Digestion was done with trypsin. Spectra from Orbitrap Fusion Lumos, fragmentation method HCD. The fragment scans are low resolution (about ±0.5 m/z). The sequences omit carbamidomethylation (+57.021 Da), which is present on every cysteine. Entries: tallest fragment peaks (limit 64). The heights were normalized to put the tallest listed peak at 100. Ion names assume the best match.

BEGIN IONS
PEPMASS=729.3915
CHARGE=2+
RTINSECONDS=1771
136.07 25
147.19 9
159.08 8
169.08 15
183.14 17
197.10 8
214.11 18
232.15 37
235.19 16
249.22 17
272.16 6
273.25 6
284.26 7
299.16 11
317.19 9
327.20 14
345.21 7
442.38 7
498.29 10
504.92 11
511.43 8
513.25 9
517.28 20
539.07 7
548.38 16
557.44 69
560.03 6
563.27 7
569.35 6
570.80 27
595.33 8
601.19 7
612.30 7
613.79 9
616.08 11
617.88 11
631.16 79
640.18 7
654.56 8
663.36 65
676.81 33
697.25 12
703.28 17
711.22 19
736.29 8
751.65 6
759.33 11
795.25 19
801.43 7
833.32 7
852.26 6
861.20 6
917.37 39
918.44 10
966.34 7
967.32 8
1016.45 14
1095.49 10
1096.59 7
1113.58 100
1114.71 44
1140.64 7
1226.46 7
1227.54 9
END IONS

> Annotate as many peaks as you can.
y1 at 147.19, b3-H2O at 214.11, b3 at 232.15, y2 at 284.26, a4 at 317.19, b4-H2O at 327.20, b4 at 345.21, y4 at 513.25, y10-H2O^2 at 548.38, y10^2 at 557.44, y5-NH3 at 595.33, y5 at 612.30, y11^2 at 613.79, y13-H2O^2 at 676.81, y6 at 759.33, y8 at 917.37, y8 isotope at 918.44, y9 at 1016.45, y10-H2O at 1095.49, y10 at 1113.58, y10 isotope at 1114.71

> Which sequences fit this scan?
SGSLPVGTFVQTHK (very strong, 99%)

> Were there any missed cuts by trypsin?
There are none.

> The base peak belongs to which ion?
The m/z 1113.58 peak is y10, meaning the last 10 residues (PVGTFVQTHK), charge 1+.

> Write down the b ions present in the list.
b3 and b4.

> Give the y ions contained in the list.
y1, y2, y4, y5, y6, y8, y9, y10 and y11.